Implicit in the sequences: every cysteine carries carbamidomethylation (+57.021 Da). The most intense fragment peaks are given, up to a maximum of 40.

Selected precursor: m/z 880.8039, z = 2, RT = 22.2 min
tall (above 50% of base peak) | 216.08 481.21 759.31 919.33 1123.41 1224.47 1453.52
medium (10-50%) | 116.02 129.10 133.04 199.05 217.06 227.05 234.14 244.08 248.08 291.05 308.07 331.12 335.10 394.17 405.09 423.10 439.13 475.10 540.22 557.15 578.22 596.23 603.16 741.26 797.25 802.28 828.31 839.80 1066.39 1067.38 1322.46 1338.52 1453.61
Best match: CM(+15.99)DNTGFCYDSCSK
Conf.: 99%
Modified residues: oxidation on M2; Molecular formula: C68H101N19O28S4; Monoisotopic mass: 1759.5946 Da; Cleavages seen: 11 of 13; Species: Cicer arietinum; Order not shown by the fragments: C1-M2, S13-K14
Fragment assignments: a(1)+ = 133.04 | y(2)+ = 234.14 | b(2)-CH4SO+ = 244.08 | b(2)+ = 308.07 | int(DNT) = 331.12 | int(SCS) = 335.10 | y(3)+ = 394.17 | b(3)-H2O+ = 405.09 | b(3)+ = 423.10 | y(4)+ = 481.21 | y(5)-H2O+ = 578.22 | y(5)+ = 596.23 | y(6)+ = 759.31 | y(7)+ = 919.33 | y(8)+ = 1066.39 | y(9)+ = 1123.41 | y(10)+ = 1224.47 | y(11)+ = 1338.52 | y(12)+ = 1453.52

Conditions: The analysed material came from Cicer arietinum. The sample: material: seed; extract: TiO2 phosphopeptide enrichment. The peptides come from proteins digested with trypsin. Recorded on TripleTOF 6600.